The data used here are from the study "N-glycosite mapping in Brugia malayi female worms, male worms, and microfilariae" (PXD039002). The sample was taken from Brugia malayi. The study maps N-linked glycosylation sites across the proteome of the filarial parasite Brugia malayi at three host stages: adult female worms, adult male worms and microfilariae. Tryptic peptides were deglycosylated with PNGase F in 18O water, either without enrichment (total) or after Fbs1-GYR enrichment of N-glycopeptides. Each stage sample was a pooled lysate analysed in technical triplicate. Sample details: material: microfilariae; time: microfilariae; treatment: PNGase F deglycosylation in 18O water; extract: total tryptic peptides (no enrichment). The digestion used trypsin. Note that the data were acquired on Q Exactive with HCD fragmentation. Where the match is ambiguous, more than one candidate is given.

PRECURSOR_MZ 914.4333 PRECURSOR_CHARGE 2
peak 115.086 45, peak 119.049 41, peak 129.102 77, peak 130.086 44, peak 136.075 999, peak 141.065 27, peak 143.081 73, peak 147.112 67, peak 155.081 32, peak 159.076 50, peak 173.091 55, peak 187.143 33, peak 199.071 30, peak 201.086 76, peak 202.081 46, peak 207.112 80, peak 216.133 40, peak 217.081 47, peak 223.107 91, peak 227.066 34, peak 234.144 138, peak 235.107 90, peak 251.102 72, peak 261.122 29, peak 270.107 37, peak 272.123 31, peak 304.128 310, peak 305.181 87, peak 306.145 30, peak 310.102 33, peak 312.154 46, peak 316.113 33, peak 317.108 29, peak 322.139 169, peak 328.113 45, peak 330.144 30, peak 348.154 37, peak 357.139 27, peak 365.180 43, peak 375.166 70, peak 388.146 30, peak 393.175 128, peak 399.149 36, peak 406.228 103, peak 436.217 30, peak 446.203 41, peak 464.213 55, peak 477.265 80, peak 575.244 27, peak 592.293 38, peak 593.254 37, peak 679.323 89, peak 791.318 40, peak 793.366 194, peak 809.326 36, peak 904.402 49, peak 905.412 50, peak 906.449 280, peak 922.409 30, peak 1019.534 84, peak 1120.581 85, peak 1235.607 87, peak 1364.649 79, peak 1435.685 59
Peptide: ASYAAEDTILNSDATASK, confident, 99%
PTMs: none
Calculated monoisotopic mass: 1826.8534 Da
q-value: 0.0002
What each peak is:
immonium Y	136.075
b3-H2O	304.128
y9	906.449
y8	793.366
b3	322.139
y2	234.144
b4	393.175
y4	406.228
internal-SY-CO	223.107
internal-YA	235.107
y7	679.323
y12	1235.607
y3	305.181
y11	1120.581
y10	1019.534
y5	477.265
internal-YA-CO	207.112
y13	1364.649
y1-H2O	129.102
internal-AE	201.086
internal-AA	143.081
internal-SY	251.102
b4-H2O	375.166
y1	147.112
y14	1435.685
internal-AT	173.091
b5	464.213
b9-H2O 13C	905.412
b2	159.076
b9-H2O	904.402
internal-DT	217.081
internal-NS	202.081
internal-AA-CO	115.086
y1-NH3	130.086
a4	365.180
b5-H2O	446.203
b8-H2O	791.318
y2-H2O	216.133
y6	592.293
b6	593.254
b8	809.326
internal-AED	316.113
internal-AT-H2O	155.081
internal-AAE	272.123
internal-YAA	306.145
b9	922.409
internal-DT-H2O	199.071
internal-NSDA	388.146
a5	436.217
internal-NSD	317.108
b6-H2O	575.244
b2-H2O	141.065